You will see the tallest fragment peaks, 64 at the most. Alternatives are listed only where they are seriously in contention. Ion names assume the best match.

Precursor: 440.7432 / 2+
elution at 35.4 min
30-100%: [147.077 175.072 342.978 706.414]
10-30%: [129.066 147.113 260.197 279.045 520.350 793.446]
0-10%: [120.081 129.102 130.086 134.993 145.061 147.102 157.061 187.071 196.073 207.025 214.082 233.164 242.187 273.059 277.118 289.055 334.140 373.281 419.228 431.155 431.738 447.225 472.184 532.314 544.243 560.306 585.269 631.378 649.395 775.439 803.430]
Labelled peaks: y6 at 706.414 | a2 at 147.077 | b2 at 175.072 | y4 at 520.350 | y1 at 147.113 | y7 at 793.446 | y2 at 260.197 | int GEFI at 447.225 | int GEF at 334.140 | y5 at 649.395 | y1-H2O at 129.102 | y1-NH3 at 130.086 | b3-H2O at 214.082 | y3 at 373.281 | b2-H2O at 157.061 | y7-H2O at 775.439 | imm F at 120.081 | int GE at 187.071 | y2-H2O at 242.187 | int SG at 145.061 | precursor-H2O²⁺ at 431.738 | y5-H2O at 631.378 | int EF at 277.118
Sequence: SSGEFILK (prob. 0.99)
Mods: none | Error: +1.9 ppm | Cleavages seen: 7 of 7 | Taxon: Homo sapiens | Neutral mass: 879.472 Da | Order taken from the database: none

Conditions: Taxon: Homo sapiens. Fragmentation: HCD.